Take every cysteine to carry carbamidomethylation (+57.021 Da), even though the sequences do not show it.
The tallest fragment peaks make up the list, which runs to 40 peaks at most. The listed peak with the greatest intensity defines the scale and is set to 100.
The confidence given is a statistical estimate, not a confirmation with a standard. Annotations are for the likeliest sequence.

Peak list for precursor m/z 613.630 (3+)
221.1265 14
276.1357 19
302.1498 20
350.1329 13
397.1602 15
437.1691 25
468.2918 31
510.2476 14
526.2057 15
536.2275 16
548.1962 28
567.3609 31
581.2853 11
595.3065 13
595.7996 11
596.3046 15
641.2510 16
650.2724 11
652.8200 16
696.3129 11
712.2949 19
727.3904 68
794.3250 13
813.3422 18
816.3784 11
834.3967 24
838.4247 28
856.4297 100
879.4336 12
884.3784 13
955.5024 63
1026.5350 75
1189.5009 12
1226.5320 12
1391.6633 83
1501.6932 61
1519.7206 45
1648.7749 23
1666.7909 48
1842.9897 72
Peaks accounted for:
  468.2918 y4
  567.3609 y5 +V
  727.3904 y6 +C
  856.4297 y7 +E
  955.5024 y8 +V
  1026.5350 y9 +A
  595.3065 y10(2+) +Y
  652.8200 y11(2+) +D
  1391.6633 y12 +S
  1519.7206 y13 +Q
  1666.7909 y14 +F
  650.2724 b6
  813.3422 b7 +Y
  884.3784 b8 +A
  838.4247 y7-H2O
  1648.7749 y14-H2O
  302.1498 b3-H2O
  276.1357 internal FQ
  350.1329 internal DYA
  437.1691 internal SDYA
  510.2476 internal CVHI
  526.2057 internal ECVH
Proposed peptide: ATFQSDYAVECVHIAK
Probability: 99%
Molecular formula: C81H123N21O26S; Theoretical neutral mass: 1837.8669 Da; Intensity explained: 68%; Bonds covered: 11 of 15; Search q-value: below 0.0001; Organism: Caulobacter vibrioides; Residues whose order the peaks leave open: A1-T2, H13-K16

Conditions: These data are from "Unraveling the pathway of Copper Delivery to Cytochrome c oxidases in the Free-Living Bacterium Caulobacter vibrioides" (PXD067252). This one is from Caulobacter vibrioides NA1000. Sample conditions: strain: NA1000; material: whole cells. Enzymatic digestion was performed using trypsin. Acquisition was done on timsTOF Pro.